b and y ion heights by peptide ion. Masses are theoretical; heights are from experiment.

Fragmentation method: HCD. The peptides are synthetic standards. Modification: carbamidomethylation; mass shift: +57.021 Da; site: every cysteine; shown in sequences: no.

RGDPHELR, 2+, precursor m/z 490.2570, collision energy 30
#1 175.119 -- 33 = y1
#2 288.203 -- 50 = y2
#3 329.157 -- 100 = b3
#4 346.659 -- 3 = b6(2+)
#5 651.357 -- 97 = y5
#6 692.311 -- 28 = b6
#7 805.395 -- 6 = b7
#8 823.406 -- 5 = y7

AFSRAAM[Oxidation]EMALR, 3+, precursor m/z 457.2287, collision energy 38
#1 175.119 -- 100 = y1
#2 219.113 -- 10 = b2
#3 288.203 -- 16 = y2
#4 302.664 -- 1 = b6(2+)
#5 359.240 -- 62 = y3
#6 462.246 -- 15 = b4
#7 490.281 -- 53 = y4
#8 576.287 -- 25 = y10(2+)
#9 598.284 -- 13 = b11(2+)
#10 604.320 -- 28 = b6
#11 619.323 -- 39 = y5
#12 649.821 -- 7 = y11(2+)
#13 751.356 -- 6 = b7
#14 837.396 -- 2 = y7
#15 880.398 -- 6 = b8
#16 908.433 -- 2 = y8

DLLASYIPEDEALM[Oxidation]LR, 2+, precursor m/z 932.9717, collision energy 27
#1 175.119 -- 1 = y1
#2 229.118 -- 12 = b2
#3 288.203 -- 2 = y2
#4 342.202 -- 19 = b3
#5 413.239 -- 13 = b4
#6 500.271 -- 7 = b5
#7 545.266 -- 5 = y9(2+)
#8 548.323 -- 3 = y4
#9 601.808 -- 2 = y10(2+)
#10 619.360 -- 2 = y5
#11 663.335 -- 17 = b6
#12 748.402 -- 5 = y6
#13 762.374 -- 1 = y13(2+)
#14 776.419 -- 11 = b7
#15 818.916 -- 1 = y14(2+)
#16 863.429 -- 2 = y7
#17 992.472 -- 1 = y8
#18 1089.525 -- 100 = y9
#19 1202.609 -- 15 = y10
#20 1365.672 -- 4 = y11
#21 1452.704 -- 3 = y12
#22 1523.741 -- 1 = y13

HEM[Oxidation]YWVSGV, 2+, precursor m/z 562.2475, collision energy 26
#1 118.086 -- 40 = y1
#2 175.108 -- 70 = y2
#3 262.140 -- 67 = y3
#4 267.109 -- 3 = b2
#5 361.208 -- 6 = y4
#6 382.147 -- 38 = b5(2+)
#7 414.144 -- 6 = b3
#8 431.681 -- 8 = b6(2+)
#9 475.197 -- 10 = b7(2+)
#10 503.708 -- 2 = b8(2+)
#11 547.287 -- 2 = y5
#12 577.208 -- 26 = b4
#13 763.287 -- 64 = b5
#14 862.355 -- 100 = b6
#15 949.387 -- 34 = b7
#16 1006.409 -- 21 = b8

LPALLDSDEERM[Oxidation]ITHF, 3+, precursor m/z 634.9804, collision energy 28
#1 166.086 -- 93 = y1
#2 211.144 -- 43 = b2
#3 282.181 -- 40 = b3
#4 303.145 -- 21 = y2
#5 395.265 -- 19 = b4
#6 404.193 -- 7 = y3
#7 410.710 -- 3 = y6(2+)
#8 475.232 -- 8 = y7(2+)
#9 539.753 -- 12 = y8(2+)
#10 640.782 -- 20 = y10(2+)
#11 698.296 -- 38 = y11(2+)
#12 754.838 -- 69 = y12(2+)
#13 811.380 -- 57 = y13(2+)
#14 820.413 -- 7 = y6
#15 825.435 -- 7 = b8
#16 846.898 -- 100 = y14(2+)
#17 895.425 -- 43 = y15(2+)

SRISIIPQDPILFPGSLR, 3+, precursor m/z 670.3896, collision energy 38
#1 175.119 -- 21 = y1
#2 244.140 -- 2 = b2
#3 265.158 -- 10 = y5(2+)
#4 432.257 -- 4 = y4
#5 444.257 -- 3 = b4
#6 529.309 -- 71 = y5
#7 557.341 -- 42 = b5
#8 670.425 -- 100 = b6
#9 676.378 -- 58 = y6
#10 789.456 -- 79 = b14(2+)
#11 789.462 -- 79 = y7
#12 895.536 -- 8 = b8
#13 902.546 -- 15 = y8
#14 999.599 -- 68 = y9
#15 1010.563 -- 71 = b9
#16 1114.625 -- 12 = y10
#17 1220.700 -- 3 = b11
#18 1242.684 -- 3 = y11

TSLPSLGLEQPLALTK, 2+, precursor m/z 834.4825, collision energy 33
#1 147.113 -- 52 = y1
#2 189.087 -- 32 = b2
#3 248.160 -- 50 = y2
#4 361.245 -- 24 = y3
#5 432.282 -- 23 = y4
#6 642.419 -- 81 = y6
#7 683.901 -- 100 = y13(2+)
#8 770.477 -- 14 = y7
#9 899.520 -- 62 = y8
#10 1012.604 -- 20 = y9
#11 1069.625 -- 97 = y10
#12 1182.709 -- 24 = y11
#13 1269.741 -- 35 = y12
#14 1366.794 -- 70 = y13

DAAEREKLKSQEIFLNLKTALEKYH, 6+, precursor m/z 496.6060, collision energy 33
#1 156.077 -- 100 = y1
#2 187.071 -- 27 = b2
#3 224.121 -- 3 = y3(2+)
#4 258.108 -- 3 = b3
#5 288.642 -- 1 = y4(2+)
#6 319.140 -- 27 = y2
#7 330.519 -- 2 = y8(3+)
#8 345.184 -- 4 = y5(2+)
#9 368.213 -- 3 = y9(3+)
#10 380.703 -- 2 = y6(2+)
#11 406.228 -- 2 = y10(3+)
#12 431.227 -- 9 = y7(2+)
#13 443.922 -- 5 = y11(3+)
#14 447.235 -- 16 = y3
#15 462.572 -- 1 = b12(3+)
#16 492.945 -- 11 = y12(3+)
#17 495.274 -- 23 = y8(2+)
#18 500.267 -- 4 = b13(3+)
#19 521.288 -- 2 = b9(2+)
#20 530.640 -- 2 = y13(3+)
#21 549.290 -- 2 = b14(3+)
#22 551.816 -- 11 = y9(2+)
#23 564.804 -- 5 = b10(2+)
#24 576.278 -- 17 = y4
#25 608.838 -- 29 = y10(2+)
#26 628.833 -- 2 = b11(2+)
#27 665.380 -- 20 = y11(2+)
#28 689.362 -- 10 = y5
#29 693.355 -- 10 = b12(2+)
#30 738.914 -- 20 = y12(2+)
#31 749.897 -- 6 = b13(2+)
#32 760.399 -- 8 = y6
#33 795.456 -- 2 = y13(2+)
#34 800.448 -- 2 = b21(3+)
#35 823.431 -- 5 = b14(2+)
#36 843.462 -- 2 = b22(3+)
#37 861.446 -- 11 = y7
#38 879.973 -- 2 = b15(2+)
#39 913.474 -- 1 = b8
#40 936.994 -- 3 = b16(2+)
#41 989.541 -- 3 = y8

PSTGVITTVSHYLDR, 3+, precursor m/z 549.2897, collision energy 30
#1 175.119 -- 30 = y1
#2 185.092 -- 58 = b2
#3 395.696 -- 19 = y6(2+)
#4 403.230 -- 15 = y3
#5 442.230 -- 15 = b5
#6 495.754 -- 16 = y8(2+)
#7 546.278 -- 34 = y9(2+)
#8 555.314 -- 14 = b6
#9 566.293 -- 39 = y4
#10 602.820 -- 63 = y10(2+)
#11 652.354 -- 18 = y11(2+)
#12 680.865 -- 56 = y12(2+)
#13 703.352 -- 37 = y5
#14 731.388 -- 63 = y13(2+)
#15 757.409 -- 13 = b8
#16 774.904 -- 100 = y14(2+)
#17 790.384 -- 75 = y6
#18 889.453 -- 25 = y7
#19 990.500 -- 33 = y8
#20 1091.548 -- 44 = y9
#21 1204.632 -- 27 = y10